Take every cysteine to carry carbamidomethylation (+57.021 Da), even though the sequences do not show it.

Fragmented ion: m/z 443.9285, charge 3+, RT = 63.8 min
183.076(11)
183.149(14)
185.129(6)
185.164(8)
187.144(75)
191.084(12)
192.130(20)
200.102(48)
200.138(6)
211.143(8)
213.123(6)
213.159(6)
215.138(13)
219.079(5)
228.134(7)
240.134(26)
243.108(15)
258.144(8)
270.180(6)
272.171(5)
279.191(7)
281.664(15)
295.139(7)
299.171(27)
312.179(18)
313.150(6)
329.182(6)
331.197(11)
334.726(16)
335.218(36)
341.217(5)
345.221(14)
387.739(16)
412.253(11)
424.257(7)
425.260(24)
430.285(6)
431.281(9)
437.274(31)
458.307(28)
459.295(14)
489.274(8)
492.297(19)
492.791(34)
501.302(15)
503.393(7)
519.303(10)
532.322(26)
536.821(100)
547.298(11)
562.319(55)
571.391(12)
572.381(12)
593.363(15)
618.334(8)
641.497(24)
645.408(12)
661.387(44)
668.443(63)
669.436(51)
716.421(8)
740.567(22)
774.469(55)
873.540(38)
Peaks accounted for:
m/z 185.129: int(IA)
m/z 185.164: int(VL-CO)
m/z 200.102: int(AQ)
m/z 200.138: int(QV-CO)
m/z 213.159: int(VL)
m/z 228.134: int(QV)
m/z 240.134: b2-H2O
m/z 258.144: b2
m/z 281.664: y4(2+)
m/z 299.171: int(AQV)
m/z 312.179: y2
m/z 329.182: b3
m/z 331.197: y5(2+)
m/z 341.217: int(QVL)
m/z 387.739: y6(2+)
m/z 412.253: int(IAQV)
m/z 425.260: y3
m/z 437.274: y7(2+)
m/z 492.791: y8-NH3(2+)
m/z 501.302: y8(2+)
m/z 536.821: y9(2+)
m/z 562.319: y4
m/z 593.363: y10(2+)
m/z 661.387: y5
m/z 774.469: y6
m/z 873.540: y7
Assignment: (+43.01)-TIAQVLVHLHR
Estimated probability: 99%
Theoretical neutral mass: 1328.7677 Da
Backbone bonds with an ion: 9 of 10
Source protein: Gamma-soluble NSF attachment protein (NAPG, Q99747)
Organism: Homo sapiens
Measured neutral mass: 1328.764 Da
Residues the ladder does not order: H10-R11

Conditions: The origin of the sample is Homo sapiens. The sample: strain: BT-474; material: cultured breast cancer cells; extract: full proteome, hydrophilic strong anion exchange fractionation; fraction: 1. The peptides come from proteins digested with trypsin. MS/MS fragmentation: HCD.